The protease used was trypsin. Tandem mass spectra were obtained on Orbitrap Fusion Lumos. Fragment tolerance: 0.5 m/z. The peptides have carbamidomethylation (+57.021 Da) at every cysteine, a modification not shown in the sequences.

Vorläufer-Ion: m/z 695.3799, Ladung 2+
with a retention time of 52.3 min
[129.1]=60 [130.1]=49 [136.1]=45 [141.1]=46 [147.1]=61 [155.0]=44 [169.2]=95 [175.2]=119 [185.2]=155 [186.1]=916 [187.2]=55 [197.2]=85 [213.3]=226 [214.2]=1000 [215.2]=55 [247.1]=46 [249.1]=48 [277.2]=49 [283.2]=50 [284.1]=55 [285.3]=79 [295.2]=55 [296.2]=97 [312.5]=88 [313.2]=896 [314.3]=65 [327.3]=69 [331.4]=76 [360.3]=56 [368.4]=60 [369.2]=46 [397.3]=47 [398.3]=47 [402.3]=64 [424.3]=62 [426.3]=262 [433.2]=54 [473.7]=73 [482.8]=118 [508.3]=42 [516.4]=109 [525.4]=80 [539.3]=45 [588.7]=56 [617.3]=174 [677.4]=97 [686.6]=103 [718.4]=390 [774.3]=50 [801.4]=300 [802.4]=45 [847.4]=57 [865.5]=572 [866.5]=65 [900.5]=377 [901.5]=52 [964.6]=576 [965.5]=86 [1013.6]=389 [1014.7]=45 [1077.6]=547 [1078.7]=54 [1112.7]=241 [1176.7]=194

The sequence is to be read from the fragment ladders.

From precursor m/z 695.3799 and charge 2+, the neutral mass comes to 1388.745 Da.

Series: y; read from: C-terminus; start: water plus a proton (19.018):
y1 175.2: +156.2 = R
y? 331.4: +156.2 = a gap that may be R, or G + V (this step gives no order)
y? 402.3: +70.9 = A
y? 516.4: +114.1 = N
y? 617.3: +100.9 = T
y? 718.4: +101.1 = T
y? 865.5: +147.1 = tentatively F, or M(+15.99)
y? 964.6: +99.1 = V
y? 1077.6: +113.0 = L/I
y? 1176.7: +99.1 = V
Difference between MH+ and the last y ion: 213.1 = a gap that may be G + R, or N + V (this step gives no order)

In the b series, reading runs from the N-terminus and begins at a proton (1.007):
b2 214.2: +213.2 = a gap that may be G + R, or N + V (this step gives no order)
b3 313.2: +99.0 = V
b4 426.3: +113.1 = L/I
b5 525.4: +99.1 = V

Sequence with mass gaps: {213.2}VLV{147.1}TTNA{156.2}R. Any L could be I.

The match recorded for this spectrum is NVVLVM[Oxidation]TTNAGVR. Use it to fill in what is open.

213.2: NV, 213.111 by calculation
147.1: M[Oxidation], 147.035 by calculation
156.2: GV, 156.090 by calculation
Peptide mass: 1388.745 Da (calculated).

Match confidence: secure
Assigned peaks:
175.2: y1
186.1: a2
197.2: b2-NH3
214.2: b2
285.3: a3
295.2: b3-H2O
296.2: b3-NH3
313.2: b3
331.4: y3
398.3: a4
402.3: y4
426.3: b4
433.2: y8++
482.8: y9++
508.3: b5-NH3
516.4: y5
525.4: b5
539.3: y10++
617.3: y6
686.6: precursor-H2O++
718.4: y7
847.4: y8-H2O
865.5: y8
866.5: y8 13C
964.6: y9
965.5: y9 13C
1077.6: y10
1078.7: y10 13C
1176.7: y11